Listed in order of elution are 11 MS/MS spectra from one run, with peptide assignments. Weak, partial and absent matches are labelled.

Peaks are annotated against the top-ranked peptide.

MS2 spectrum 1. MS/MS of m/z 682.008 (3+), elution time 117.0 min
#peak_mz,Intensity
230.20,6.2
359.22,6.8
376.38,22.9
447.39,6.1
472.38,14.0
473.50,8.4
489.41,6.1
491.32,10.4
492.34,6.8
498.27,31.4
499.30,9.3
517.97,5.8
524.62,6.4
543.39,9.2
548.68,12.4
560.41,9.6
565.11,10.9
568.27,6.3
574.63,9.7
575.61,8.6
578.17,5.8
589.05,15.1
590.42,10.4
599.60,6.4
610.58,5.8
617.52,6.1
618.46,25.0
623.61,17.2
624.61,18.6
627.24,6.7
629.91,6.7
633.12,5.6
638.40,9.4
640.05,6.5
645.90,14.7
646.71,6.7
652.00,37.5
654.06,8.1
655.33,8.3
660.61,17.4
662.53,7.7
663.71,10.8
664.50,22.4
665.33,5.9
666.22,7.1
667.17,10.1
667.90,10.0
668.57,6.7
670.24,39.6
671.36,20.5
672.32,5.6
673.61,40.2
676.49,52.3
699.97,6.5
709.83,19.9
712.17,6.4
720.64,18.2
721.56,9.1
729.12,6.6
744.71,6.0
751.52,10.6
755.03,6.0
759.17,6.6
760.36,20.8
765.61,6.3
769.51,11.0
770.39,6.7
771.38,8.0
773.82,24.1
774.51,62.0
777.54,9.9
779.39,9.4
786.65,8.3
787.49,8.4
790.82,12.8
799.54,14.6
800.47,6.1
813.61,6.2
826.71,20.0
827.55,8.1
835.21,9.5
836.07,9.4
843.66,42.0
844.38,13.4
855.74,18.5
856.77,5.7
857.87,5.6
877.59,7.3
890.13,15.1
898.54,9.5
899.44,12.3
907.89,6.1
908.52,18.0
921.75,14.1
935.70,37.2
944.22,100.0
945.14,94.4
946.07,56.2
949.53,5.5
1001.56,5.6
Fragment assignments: y3 498.27; y10²⁺ 623.61; y12²⁺ 751.52; y14²⁺ 843.66; b1 359.22; b2 472.38; b3 543.39; b5 799.54; b6 898.54; b13²⁺ 855.74; b14²⁺ 935.70; prec-H2O³⁺ 676.49; y3 iso1 499.30; b5 iso1 800.47
Call: [TMT6plex]-ELAQQVQQVAAEYC[Carbamidomethyl]R with a sodium ion in place of a proton (+21.982 Da); the site is not settled
Match confidence: 0.90

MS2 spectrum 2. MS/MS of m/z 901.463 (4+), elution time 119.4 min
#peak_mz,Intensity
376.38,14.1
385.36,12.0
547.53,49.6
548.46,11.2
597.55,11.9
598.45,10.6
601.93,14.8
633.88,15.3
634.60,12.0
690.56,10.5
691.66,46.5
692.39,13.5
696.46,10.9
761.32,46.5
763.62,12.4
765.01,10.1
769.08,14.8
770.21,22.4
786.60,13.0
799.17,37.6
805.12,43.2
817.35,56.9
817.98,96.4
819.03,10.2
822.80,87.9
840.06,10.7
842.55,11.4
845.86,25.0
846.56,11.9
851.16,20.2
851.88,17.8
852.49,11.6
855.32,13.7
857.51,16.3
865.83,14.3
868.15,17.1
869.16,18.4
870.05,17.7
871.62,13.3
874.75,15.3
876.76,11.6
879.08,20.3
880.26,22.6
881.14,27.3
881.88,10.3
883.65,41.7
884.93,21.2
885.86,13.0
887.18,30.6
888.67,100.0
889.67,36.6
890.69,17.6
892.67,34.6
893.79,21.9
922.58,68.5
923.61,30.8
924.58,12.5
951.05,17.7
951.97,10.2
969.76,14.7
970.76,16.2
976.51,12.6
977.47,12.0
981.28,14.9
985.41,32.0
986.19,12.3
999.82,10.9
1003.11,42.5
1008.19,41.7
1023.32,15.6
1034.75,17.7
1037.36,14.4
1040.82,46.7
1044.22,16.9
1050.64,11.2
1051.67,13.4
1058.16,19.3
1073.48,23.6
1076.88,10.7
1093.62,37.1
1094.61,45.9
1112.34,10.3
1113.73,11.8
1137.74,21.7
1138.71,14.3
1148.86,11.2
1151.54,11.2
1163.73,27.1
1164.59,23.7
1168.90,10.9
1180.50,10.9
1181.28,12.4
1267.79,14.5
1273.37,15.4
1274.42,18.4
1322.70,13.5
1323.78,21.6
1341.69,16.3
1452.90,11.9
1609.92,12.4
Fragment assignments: y3 385.36; y5 597.55; y6 696.46; y8 922.58; y9 1050.64; y10 1137.74; y12 1323.78; y13 1452.90; y18²⁺ 985.41; b7 1151.54; b8²⁺ 633.88; b9²⁺ 691.66; b11²⁺ 817.35; b14²⁺ 951.05; b18³⁺ 799.17; b19³⁺ 822.80; b24³⁺ 1003.11; b25³⁺ 1040.82; y15²⁺ or b20³⁺ 851.88; y8 iso1 923.61; y10 iso1 1138.71
Call: [TMT6plex]-RTFPLC[Carbamidomethyl]FDDHDPAVIHEN[Deamidated]ASQPEVLVPIR
Match confidence: 0.50
Next best: [TMT6plex]-RTFPLC[Carbamidomethyl]FDDHDPAVIHENASQ[Deamidated]PEVLVPIR - 0.30; [TMT6plex]-RTFPLC[Carbamidomethyl]FDDHDPAVIHENASQPEVLVPIR at M+1 - 0.05
A deamidated peptide is hard to tell from a heavier isotope of the unmodified one.

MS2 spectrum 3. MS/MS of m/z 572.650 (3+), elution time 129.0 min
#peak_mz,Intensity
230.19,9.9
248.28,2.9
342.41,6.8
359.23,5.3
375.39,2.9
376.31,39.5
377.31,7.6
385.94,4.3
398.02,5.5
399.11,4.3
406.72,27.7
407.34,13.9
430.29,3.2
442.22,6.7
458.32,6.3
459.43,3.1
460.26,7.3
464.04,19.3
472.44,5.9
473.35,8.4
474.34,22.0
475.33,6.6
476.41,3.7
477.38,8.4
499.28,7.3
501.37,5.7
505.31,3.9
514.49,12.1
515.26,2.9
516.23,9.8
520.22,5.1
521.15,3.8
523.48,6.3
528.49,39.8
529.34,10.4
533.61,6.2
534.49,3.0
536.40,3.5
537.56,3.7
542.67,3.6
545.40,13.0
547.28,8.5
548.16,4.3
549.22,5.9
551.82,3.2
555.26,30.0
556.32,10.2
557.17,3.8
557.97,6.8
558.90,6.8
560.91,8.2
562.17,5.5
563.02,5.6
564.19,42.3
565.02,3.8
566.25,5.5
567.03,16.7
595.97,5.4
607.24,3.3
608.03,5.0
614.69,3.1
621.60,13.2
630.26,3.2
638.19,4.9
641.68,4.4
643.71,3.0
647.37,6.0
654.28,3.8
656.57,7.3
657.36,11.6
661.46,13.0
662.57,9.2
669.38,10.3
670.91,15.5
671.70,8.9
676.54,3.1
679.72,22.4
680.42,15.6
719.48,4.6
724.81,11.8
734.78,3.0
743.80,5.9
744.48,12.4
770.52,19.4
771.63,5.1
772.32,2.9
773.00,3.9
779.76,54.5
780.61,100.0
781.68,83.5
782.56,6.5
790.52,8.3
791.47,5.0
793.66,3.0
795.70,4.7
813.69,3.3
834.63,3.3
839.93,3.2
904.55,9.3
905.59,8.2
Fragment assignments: y1 376.31; y3 661.46; y4²⁺ 406.72; y9²⁺ 679.72; b2 430.29; b6 904.55; b7²⁺ 528.49; b8²⁺ 621.60; prec-H2O³⁺ 567.03; y1 iso1 377.31
Call: [TMT6plex]-EAFVVEEWVK[TMT6plex], carrying a sodium ion in place of a proton (+21.982 Da) at an undetermined site
Match confidence: 0.40

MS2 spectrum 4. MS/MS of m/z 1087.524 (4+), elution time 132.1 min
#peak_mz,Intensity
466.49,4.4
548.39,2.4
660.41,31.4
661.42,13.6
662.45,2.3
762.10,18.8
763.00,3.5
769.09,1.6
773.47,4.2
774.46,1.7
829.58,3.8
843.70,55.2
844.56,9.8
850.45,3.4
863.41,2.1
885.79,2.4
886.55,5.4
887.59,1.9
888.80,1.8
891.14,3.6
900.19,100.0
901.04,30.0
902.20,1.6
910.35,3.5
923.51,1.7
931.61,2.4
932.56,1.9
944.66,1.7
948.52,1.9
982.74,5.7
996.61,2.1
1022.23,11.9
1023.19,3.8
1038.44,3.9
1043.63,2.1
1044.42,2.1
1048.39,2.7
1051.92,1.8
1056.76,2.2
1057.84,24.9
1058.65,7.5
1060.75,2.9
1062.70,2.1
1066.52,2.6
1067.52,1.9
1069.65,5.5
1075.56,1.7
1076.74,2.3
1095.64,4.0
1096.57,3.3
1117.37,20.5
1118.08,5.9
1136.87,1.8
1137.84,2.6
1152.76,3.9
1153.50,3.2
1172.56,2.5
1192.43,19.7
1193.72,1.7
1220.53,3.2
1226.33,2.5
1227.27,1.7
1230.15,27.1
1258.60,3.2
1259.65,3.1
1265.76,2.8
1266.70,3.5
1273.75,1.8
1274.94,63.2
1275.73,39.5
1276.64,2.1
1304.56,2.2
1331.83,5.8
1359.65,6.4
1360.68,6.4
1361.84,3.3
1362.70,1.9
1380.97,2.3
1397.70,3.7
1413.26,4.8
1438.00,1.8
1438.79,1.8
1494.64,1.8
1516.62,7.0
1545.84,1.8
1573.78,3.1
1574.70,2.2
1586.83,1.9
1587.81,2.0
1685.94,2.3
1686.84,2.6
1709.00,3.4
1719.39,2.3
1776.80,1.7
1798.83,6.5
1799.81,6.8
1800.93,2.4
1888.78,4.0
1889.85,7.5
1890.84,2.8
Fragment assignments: y6 660.41; y7 773.47; y8 910.35; y11 1095.64; y12 1258.60; y13 1359.65; y15 1587.81; y21²⁺ 1117.37; y24²⁺ 1274.94; y26²⁺ 1413.26; y32²⁺ 1709.00; b4 931.61; b10²⁺ 762.10; b11 1685.94; b11²⁺ 843.70; b12 1798.83; b12²⁺ 900.19; b14²⁺ 1022.23; b15²⁺ 1057.84; b28²⁺ 1719.39; b30³⁺ 1230.15; b18²⁺ or b29³⁺ 1192.43; y6 iso1 661.42; y7 iso1 774.46; y11 iso1 1096.57; y12 iso1 1259.65; y13 iso1 1360.68; b12 iso1 1799.81
Call: [TMT6plex]-DNK[TMT6plex]DGSC[Carbamidomethyl]SAEYIPFAPGDYDVN[Deamidated]ITYGGAHIPGSPFR
Match confidence: 0.35
Next best: [TMT6plex]-DN[Deamidated]K[TMT6plex]DGSC[Carbamidomethyl]SAEYIPFAPGDYDVNITYGGAHIPGSPFR - 0.30
Too few site-determining ions to place the modification firmly.

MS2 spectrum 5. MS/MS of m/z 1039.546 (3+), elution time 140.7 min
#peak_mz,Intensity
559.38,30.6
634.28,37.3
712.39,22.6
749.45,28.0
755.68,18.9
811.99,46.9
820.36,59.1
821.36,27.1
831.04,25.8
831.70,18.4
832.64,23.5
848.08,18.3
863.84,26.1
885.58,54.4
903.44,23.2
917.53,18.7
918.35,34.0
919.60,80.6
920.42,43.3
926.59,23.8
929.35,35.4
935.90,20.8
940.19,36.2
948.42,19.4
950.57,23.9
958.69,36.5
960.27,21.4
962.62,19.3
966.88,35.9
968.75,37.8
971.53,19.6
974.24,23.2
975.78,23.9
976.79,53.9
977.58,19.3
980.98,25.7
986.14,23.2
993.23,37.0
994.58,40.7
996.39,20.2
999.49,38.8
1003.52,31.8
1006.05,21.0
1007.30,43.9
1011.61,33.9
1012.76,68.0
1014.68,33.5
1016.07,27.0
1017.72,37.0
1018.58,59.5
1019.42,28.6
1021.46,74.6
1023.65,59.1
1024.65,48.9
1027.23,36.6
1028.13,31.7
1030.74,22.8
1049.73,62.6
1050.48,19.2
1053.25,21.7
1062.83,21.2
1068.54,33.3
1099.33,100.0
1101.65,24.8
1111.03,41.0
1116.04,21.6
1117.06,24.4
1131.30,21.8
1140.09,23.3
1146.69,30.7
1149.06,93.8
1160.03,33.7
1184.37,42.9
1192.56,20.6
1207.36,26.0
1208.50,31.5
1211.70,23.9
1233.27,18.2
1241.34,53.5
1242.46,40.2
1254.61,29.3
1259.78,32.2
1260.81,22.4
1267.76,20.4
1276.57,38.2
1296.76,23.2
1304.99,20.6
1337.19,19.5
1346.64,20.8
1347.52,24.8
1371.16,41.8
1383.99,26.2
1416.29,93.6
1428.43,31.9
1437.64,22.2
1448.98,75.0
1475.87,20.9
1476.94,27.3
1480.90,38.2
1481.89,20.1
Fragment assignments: y6 634.28; y7 749.45; y8 820.36; y9 919.60; y10 1018.58; y11 1146.69; y12 1259.78; y13 1346.64; y14 1475.87; b5 831.70; b9 1296.76; b14²⁺ 885.58; b15²⁺ 929.35; b17²⁺ 1049.73; b18²⁺ 1099.33; b19²⁺ 1149.06; b20²⁺ 1184.37; b6-H2O 950.57; y8 iso1 821.36; y9 iso1 920.42; y10 iso1 1019.42; y12 iso1 1260.81
Call: [TMT6plex]-EVLFLHVNDGSSLESLQVVADSGLDSR at M+1
Match confidence: 0.80
Next best: [TMT6plex]-EVLFLHVN[Deamidated]DGSSLESLQVVADSGLDSR - 0.20
A deamidated peptide is hard to tell from a heavier isotope of the unmodified one.

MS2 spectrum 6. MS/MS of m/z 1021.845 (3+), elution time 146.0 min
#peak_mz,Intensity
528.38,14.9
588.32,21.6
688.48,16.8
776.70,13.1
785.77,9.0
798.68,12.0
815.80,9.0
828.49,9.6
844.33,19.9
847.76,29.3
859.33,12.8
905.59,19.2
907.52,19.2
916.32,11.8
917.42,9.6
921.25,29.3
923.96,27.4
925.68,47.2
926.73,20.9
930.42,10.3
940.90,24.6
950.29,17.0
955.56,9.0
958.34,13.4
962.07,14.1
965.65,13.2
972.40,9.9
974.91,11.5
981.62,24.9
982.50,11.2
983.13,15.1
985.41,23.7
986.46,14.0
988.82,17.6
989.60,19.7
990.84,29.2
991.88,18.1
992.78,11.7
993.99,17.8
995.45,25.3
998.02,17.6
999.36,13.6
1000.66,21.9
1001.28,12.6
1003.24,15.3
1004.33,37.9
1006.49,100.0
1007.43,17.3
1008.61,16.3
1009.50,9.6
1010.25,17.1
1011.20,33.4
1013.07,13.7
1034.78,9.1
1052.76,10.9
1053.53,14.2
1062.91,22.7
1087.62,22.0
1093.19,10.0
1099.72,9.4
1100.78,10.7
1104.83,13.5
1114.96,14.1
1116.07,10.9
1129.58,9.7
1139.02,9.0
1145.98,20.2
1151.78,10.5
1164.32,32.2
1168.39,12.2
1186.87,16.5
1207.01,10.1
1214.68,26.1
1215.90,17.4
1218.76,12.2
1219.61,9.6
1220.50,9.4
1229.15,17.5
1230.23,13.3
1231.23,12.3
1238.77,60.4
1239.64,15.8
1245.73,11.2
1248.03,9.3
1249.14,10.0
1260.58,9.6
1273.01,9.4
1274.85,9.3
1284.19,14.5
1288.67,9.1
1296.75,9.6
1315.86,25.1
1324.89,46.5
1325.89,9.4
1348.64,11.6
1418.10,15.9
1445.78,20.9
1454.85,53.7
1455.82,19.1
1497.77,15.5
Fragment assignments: y10 1087.62; y11 1218.76; y16²⁺ 925.68; y17²⁺ 983.13; y22²⁺ 1238.77; y24²⁺ 1324.89; b3 588.32; b7 1000.66; b8 1099.72; b9 1214.68; b21²⁺ or y24-H2O²⁺ 1315.86; y11 iso1 1219.61
Call: [TMT6plex]-WGDSVLLVDLTHEEMPQSIVEATSR + a sodium ion in place of a proton (+21.982 Da) (site open)
Match confidence: 0.35

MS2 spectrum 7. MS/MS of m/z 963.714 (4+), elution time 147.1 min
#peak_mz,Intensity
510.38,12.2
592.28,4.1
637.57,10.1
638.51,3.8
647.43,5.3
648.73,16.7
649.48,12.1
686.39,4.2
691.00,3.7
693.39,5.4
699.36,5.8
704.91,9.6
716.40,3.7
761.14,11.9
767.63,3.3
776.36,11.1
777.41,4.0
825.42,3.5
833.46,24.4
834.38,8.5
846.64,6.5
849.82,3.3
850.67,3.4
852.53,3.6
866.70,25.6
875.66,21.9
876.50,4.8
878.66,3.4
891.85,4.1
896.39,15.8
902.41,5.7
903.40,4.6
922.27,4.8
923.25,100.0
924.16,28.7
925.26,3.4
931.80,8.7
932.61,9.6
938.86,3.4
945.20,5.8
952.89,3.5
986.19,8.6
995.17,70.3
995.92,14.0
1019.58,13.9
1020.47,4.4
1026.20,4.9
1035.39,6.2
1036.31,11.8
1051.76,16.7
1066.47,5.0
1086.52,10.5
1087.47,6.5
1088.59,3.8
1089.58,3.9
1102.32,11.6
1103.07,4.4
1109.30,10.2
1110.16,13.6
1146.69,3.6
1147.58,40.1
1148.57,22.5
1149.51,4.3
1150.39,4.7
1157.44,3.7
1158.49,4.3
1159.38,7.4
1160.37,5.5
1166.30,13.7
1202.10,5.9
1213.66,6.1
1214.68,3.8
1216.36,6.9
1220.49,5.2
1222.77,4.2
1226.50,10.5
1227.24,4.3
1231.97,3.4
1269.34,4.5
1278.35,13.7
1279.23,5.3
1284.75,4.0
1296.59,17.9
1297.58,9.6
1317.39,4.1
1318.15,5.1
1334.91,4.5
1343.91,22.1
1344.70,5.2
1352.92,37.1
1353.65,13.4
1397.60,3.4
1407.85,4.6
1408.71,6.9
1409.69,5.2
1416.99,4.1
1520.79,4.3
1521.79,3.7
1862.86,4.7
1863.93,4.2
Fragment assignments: y5 647.43; y6 776.36; y7 923.25; y8 1086.52; y10 1296.59; y10²⁺ 648.73; y11 1397.60; y11²⁺ 699.36; y16²⁺ 995.17; y17²⁺ 1051.76; y18²⁺ 1102.32; y19²⁺ 1166.30; y20²⁺ 1222.77; y22²⁺ 1352.92; b5 686.39; b6 833.46; b7 1019.58; b7²⁺ 510.38; b8 1147.58; b11 1520.79; b11²⁺ 761.14; b13²⁺ 875.66; b20²⁺ 1278.35; y6 iso1 777.41; b6 iso1 834.38; y7 iso1 924.16; b7 iso1 1020.47; y8 iso1 1087.47; b8 iso1 1148.57; y10 iso1 1297.58; b11 iso1 1521.79
Call: [TMT6plex]-ASPNSFWQPYIQTLPSEYDTPLYFEEDEVR at M+1
Match confidence: 0.98

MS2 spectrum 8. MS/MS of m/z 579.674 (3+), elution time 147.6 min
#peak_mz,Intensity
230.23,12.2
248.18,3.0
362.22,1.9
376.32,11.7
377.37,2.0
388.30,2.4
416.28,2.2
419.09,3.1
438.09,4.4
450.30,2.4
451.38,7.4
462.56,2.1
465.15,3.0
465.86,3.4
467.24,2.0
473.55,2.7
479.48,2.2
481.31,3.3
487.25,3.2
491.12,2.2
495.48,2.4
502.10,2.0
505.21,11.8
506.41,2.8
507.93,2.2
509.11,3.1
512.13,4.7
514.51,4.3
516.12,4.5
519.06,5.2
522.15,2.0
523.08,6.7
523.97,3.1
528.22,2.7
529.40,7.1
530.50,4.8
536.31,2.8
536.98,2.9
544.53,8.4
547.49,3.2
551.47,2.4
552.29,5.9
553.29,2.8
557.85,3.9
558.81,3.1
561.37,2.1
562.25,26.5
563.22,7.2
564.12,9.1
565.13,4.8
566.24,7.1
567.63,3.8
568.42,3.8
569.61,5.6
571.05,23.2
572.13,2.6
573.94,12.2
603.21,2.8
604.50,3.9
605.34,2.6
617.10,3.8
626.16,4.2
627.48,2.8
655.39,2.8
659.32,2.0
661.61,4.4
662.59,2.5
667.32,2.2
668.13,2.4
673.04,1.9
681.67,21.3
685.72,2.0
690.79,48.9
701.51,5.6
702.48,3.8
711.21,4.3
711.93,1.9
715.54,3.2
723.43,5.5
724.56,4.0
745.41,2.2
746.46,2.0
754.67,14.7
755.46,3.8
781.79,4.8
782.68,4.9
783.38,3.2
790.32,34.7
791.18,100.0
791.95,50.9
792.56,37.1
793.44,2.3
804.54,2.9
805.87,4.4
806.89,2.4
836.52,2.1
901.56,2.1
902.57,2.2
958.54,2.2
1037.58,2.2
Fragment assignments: y1 376.32; y4 723.43; y5 836.52; b2 416.28; b3 529.40; b4 715.54; b5 901.56; b9²⁺ 681.67; prec-H2O³⁺ 573.94; y1 iso1 377.37
Call: [TMT6plex]-SVLWWLPVEK[TMT6plex] with a sodium ion in place of a proton (+21.982 Da); the site is not settled
Match confidence: 0.40

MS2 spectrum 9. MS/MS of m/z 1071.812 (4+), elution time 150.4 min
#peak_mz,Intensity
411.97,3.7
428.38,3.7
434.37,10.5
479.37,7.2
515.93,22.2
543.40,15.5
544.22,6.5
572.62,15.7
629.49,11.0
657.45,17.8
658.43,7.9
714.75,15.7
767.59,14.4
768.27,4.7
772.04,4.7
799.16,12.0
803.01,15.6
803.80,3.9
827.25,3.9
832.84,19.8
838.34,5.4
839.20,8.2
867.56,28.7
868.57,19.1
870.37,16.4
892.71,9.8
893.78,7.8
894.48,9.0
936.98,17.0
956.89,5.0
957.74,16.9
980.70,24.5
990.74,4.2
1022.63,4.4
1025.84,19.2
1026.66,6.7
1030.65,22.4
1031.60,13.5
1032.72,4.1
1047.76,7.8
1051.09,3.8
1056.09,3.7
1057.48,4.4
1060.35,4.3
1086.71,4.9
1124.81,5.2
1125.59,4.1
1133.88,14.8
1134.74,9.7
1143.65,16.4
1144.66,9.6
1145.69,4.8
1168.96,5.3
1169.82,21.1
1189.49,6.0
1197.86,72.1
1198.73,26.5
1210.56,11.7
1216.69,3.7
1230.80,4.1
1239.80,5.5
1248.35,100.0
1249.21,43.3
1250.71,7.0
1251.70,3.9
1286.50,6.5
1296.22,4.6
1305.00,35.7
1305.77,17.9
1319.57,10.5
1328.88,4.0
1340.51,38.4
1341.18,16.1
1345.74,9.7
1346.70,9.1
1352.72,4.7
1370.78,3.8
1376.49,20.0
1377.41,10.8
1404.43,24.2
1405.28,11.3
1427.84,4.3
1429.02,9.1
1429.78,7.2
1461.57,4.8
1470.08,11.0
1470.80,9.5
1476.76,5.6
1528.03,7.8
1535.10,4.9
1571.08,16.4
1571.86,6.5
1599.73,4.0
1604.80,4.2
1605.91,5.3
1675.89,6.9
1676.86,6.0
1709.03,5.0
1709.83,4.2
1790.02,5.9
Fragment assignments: y3 629.49; y6 957.74; y6²⁺ 479.37; y7 1086.71; y9 1328.88; y10 1427.84; y10²⁺ 714.75; y11²⁺ 772.04; y13²⁺ 892.71; y15²⁺ 1025.84; y17²⁺ 1133.88; y19²⁺ 1197.86; y19³⁺ 799.16; y20²⁺ 1248.35; y20³⁺ 832.84; y21²⁺ 1305.00; y21³⁺ 870.37; y22²⁺ 1340.51; y24²⁺ 1404.43; y25²⁺ 1470.08; y27²⁺ 1571.08; y29²⁺ 1709.03; b2 428.38; b3 543.40; b4 657.45; b6 867.56; b6²⁺ 434.37; b7 1030.65; b7²⁺ 515.93; b8 1143.65; b8²⁺ 572.62; b9 1230.80; b10 1345.74; b11 1476.76; b12²⁺ 767.59; b13 1604.80; b13²⁺ 803.01; b14 1675.89; b22²⁺ 1250.71; b25²⁺ 1429.02; b3 iso1 544.22; b4 iso1 658.43; b6 iso1 868.57; b7 iso1 1031.60; b8 iso1 1144.66; b10 iso1 1346.70; b14 iso1 1676.86
Call: [TMT6plex]-VVDNPIYLSDMGAALTGAESHELQDVLEETNIPK[TMT6plex]R at M+1
Match confidence: 0.98

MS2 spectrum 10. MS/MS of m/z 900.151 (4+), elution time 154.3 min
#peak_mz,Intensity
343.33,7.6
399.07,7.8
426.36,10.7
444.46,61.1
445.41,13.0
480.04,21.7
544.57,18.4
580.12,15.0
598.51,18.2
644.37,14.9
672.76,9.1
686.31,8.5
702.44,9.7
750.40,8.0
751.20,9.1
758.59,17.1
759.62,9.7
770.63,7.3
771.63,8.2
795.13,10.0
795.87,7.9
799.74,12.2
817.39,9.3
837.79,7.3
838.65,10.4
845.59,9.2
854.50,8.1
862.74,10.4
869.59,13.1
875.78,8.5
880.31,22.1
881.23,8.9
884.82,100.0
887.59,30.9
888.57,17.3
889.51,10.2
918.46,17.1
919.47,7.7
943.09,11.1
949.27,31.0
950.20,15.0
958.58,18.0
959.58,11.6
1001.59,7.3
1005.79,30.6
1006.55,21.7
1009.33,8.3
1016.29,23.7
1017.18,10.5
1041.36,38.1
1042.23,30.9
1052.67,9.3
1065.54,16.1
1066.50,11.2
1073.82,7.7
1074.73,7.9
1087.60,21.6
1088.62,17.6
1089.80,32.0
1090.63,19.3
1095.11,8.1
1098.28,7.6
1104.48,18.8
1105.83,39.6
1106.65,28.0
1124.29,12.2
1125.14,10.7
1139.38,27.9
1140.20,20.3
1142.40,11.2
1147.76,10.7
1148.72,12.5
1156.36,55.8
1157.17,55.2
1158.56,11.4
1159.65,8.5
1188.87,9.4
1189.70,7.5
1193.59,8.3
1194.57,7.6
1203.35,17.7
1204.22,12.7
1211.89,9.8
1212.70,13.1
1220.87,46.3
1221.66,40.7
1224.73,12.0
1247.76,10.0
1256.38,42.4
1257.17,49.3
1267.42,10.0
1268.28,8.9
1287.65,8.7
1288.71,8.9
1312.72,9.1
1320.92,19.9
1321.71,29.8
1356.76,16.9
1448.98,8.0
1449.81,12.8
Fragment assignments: -
Call: unknown

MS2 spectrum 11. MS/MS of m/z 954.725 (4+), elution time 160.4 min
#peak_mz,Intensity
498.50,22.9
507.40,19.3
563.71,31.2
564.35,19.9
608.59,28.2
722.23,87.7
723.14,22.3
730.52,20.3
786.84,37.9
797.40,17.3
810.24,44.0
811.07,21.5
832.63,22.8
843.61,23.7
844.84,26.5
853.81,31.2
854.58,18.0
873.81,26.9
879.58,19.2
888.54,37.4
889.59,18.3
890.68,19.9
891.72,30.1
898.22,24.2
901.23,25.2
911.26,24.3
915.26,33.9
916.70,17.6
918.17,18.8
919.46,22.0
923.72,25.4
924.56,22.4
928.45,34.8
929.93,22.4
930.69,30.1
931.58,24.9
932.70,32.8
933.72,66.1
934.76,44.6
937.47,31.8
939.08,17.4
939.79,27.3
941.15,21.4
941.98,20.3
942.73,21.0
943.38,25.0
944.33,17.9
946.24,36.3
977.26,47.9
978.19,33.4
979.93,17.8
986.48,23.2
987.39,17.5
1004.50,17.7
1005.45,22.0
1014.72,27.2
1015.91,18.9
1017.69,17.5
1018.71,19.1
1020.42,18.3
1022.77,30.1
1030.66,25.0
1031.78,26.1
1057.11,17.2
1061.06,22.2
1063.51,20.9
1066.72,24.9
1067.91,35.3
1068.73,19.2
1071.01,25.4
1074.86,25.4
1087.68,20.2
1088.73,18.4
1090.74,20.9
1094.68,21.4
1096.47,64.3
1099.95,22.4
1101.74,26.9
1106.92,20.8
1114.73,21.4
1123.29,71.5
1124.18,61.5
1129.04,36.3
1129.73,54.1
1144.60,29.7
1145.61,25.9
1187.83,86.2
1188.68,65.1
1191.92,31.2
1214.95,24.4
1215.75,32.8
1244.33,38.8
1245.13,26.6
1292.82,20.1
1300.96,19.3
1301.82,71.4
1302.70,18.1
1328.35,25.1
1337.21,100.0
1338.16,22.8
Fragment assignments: y7 888.54; y9 1087.68; y19²⁺ 1094.68; y20²⁺ 1123.29; y21²⁺ 1187.83; y22²⁺ 1244.33; b7 843.61; b8 930.69; b11 1215.75; b19²⁺ 1067.91; b6 or y13²⁺ 730.52; y10 or b10 1144.60; y7 iso1 889.59
Call: [TMT6plex]-ASGATILSTLANLEGEETFEAAMLGQAEEVVQER with a sodium ion in place of a proton (+21.982 Da) (unlocalised)
Match confidence: 0.40

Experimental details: Sample source (organism): Homo sapiens. The protease here was trypsin. Fragment spectra were generated by CID and measured on Orbitrap Fusion Lumos. Expect fragment mass errors of up to 0.5 m/z.